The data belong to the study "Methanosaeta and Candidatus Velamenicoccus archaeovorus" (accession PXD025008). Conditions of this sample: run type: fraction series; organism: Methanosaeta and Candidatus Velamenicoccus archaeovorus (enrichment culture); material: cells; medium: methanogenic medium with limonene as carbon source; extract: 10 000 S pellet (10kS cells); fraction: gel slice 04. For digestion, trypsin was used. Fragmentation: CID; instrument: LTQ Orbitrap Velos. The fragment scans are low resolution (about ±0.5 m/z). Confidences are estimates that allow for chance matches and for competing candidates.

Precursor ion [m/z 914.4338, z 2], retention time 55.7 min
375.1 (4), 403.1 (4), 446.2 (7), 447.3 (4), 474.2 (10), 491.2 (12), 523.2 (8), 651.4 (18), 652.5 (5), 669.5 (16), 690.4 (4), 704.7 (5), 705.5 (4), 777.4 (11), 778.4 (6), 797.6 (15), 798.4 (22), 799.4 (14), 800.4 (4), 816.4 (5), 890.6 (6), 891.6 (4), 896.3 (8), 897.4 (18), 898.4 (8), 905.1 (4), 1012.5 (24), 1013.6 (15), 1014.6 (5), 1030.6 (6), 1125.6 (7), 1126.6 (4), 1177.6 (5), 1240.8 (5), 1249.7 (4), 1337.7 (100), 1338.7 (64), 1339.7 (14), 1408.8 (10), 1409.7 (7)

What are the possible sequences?
YAANAPDIDVFGANAYR [99%]

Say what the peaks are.
y4 523.2, y6 651.4, y7 798.4, y8 897.4, y9 1012.5, y10 1125.6, y11 1240.8, y12 1337.7, y12++ 669.5, y13 1408.8, y15++ 797.6, b5 491.2, b8 816.4, b10 1030.6, b11 1177.6, b4-NH3 403.1, b5-NH3 474.2, y6 13C 652.5, y8 13C 898.4, y9 13C 1013.6, y10 13C 1126.6, y12 13C 1338.7, y13 13C 1409.7